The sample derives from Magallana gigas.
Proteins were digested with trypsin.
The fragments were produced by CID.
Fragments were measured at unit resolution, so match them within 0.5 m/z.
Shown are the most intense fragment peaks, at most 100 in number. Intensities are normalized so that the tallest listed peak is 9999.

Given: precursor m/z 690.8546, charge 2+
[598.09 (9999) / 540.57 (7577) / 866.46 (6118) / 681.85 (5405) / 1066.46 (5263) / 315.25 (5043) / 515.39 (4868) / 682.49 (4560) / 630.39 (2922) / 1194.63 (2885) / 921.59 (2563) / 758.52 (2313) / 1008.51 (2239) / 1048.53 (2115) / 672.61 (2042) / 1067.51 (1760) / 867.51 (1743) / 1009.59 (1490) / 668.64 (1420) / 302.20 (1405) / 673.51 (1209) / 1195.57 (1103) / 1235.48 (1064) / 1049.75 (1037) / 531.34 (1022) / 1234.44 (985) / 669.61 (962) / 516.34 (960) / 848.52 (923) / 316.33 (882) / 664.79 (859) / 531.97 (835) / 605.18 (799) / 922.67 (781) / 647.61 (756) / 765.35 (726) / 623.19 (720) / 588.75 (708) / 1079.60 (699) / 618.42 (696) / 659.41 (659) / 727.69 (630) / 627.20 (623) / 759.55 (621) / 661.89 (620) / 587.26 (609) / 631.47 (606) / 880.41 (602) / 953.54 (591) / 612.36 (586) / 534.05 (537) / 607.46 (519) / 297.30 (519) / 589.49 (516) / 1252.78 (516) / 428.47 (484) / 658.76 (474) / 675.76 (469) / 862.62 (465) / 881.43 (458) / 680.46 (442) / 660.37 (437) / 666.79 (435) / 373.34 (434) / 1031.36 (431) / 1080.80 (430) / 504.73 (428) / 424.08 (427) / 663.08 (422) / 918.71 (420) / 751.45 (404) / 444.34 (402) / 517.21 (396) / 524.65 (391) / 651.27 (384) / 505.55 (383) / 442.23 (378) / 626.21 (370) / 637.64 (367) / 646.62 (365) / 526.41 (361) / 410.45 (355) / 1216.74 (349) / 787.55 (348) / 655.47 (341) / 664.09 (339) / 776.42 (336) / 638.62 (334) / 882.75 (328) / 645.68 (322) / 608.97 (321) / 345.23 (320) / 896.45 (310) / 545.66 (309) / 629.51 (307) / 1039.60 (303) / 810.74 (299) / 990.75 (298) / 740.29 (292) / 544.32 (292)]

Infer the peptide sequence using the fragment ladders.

The precursor is at m/z 690.8546, its charge is 2+, and its neutral mass is 1379.695 Da.

The y ladder begins at 19.018 (water plus a proton) and is read from the C-terminus:
y(n) 315.25: +296.23 = an open gap
y(n) 428.47: +113.22 = L/I
y(n) 515.39: +86.92 = S
y(n) 630.39: +115.00 = D
y(n) 758.52: +128.13 = K/Q
y(n) 921.59: +163.07 = Y
y(n) 1008.51: +86.92 = S
y(n) 1079.60: +71.09 = A
y(n) 1194.63: +115.03 = D
Step from the final y ion to the whole peptide (MH+): 186.07 = maybe W, or A + D, or E + G, or S + V; order not shown

b ions: N-terminus first, starting mass one proton (1.007):
b(n) 302.20: +301.19 = maybe D + W; order not shown
b(n) 373.34: +71.14 = A
b(n) 751.45: +378.11 = an open gap
b(n) 866.46: +115.01 = D
b(n) 953.54: +87.08 = S
b(n) 1066.46: +112.92 = L/I
(MH+ - H2O) less the final b ion: 296.23 = an open gap

That gives [186.07 Da]DASY(K/Q)DSL[296.23 Da]; these steps do not settle the rest. Any L could be I.

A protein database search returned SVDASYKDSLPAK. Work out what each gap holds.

SV accounts for the 186.07 gap (calc. 186.100).
PAK accounts for the 296.23 gap (calc. 296.185).
Total: 1379.693 Da calculated, 1379.695 Da from the precursor.

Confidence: 99%
Peaks accounted for: 315.25 -> y3 +PAK, 428.47 -> y4 +L, 515.39 -> y5 +S, 630.39 -> y6 +D, 758.52 -> y7 +K, 921.59 -> y8 +Y, 1008.51 -> y9 +S, 1079.60 -> y10 +A, 540.57 -> y10++, 1194.63 -> y11 +D, 598.09 -> y11++, 302.20 -> b3 +SVD, 373.34 -> b4 +A, 751.45 -> b7 +SYK, 866.46 -> b8 +D, 953.54 -> b9 +S, 1066.46 -> b10 +L, 612.36 -> y6-H2O, 531.34 -> y10-H2O++, 442.23 -> b5-H2O, 848.52 -> b8-H2O, 1048.53 -> b10-H2O, 1216.74 -> b12-H2O, 345.23 -> a4, 681.85 -> prec-H2O++, 516.34 -> y5 M+1, 631.47 -> y6 M+1, 759.55 -> y7 M+1, 867.51 -> b8 M+1, 922.67 -> y8 M+1, 1009.59 -> y9 M+1, 1067.51 -> b10 M+1, 1195.57 -> y11 M+1